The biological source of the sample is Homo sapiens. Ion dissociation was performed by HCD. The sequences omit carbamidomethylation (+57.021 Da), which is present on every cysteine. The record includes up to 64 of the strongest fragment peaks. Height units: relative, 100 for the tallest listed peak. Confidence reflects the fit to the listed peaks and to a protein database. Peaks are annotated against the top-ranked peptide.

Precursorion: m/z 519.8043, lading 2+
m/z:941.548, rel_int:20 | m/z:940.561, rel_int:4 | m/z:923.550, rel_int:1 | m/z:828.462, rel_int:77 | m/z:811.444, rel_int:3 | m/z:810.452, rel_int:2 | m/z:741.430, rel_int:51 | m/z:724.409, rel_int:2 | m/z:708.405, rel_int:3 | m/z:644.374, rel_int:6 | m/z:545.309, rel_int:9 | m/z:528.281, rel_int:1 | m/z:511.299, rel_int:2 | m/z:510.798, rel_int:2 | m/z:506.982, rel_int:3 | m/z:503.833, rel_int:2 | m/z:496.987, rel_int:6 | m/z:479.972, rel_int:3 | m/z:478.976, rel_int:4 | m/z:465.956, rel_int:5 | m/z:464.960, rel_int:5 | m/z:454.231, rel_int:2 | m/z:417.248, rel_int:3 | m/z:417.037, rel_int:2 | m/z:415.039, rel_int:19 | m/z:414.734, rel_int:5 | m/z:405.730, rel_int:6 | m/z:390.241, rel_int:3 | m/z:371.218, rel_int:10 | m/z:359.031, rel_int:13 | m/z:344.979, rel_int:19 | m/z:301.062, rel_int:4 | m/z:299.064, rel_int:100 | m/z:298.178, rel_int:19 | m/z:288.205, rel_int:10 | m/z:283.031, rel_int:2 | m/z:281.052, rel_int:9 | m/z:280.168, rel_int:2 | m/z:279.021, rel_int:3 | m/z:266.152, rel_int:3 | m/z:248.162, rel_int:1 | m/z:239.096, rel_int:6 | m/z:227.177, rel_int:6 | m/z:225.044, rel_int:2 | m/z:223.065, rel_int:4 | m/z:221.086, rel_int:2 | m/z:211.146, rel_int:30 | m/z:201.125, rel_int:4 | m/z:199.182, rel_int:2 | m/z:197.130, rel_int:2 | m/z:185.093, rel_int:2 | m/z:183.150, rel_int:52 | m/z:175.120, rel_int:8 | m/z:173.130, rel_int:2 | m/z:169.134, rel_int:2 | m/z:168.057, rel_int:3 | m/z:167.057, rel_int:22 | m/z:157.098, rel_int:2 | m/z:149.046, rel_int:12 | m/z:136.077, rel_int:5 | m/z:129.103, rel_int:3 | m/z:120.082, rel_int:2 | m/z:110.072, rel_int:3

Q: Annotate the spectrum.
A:
  157.10 int. SP-CO
  169.13 int. PV-CO
  173.13 int. LS-CO
  175.12 y1
  183.15 a2
  185.09 int. SP
  197.13 int. PV
  201.13 int. LS
  211.15 b2
  280.17 b3-H2O
  288.21 y2
  298.18 b3
  371.22 y6++
  405.73 y7-H2O++
  414.73 y7++
  417.25 y3
  454.23 int. PVQE
  510.80 precursor-H2O++
  511.30 precursor-H2O++ iso1
  528.28 y4-NH3
  545.31 y4
  644.37 y5
  724.41 y6-NH3
  741.43 y6
  810.45 y7-H2O
  828.46 y7
  941.55 y8

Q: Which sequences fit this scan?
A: PLSPVQELR
Match probability: 99%

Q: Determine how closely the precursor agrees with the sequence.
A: The calculated value is m/z 519.8007, and the resulting error is +6.8 ppm.

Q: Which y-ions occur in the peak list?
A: y1, y2, y3, y4, y5, y6, y7 and y8.

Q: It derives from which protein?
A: Ras and Rab interactor 1 (RIN1, Q13671), residues 599 to 607.

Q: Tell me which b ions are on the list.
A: b2 and b3.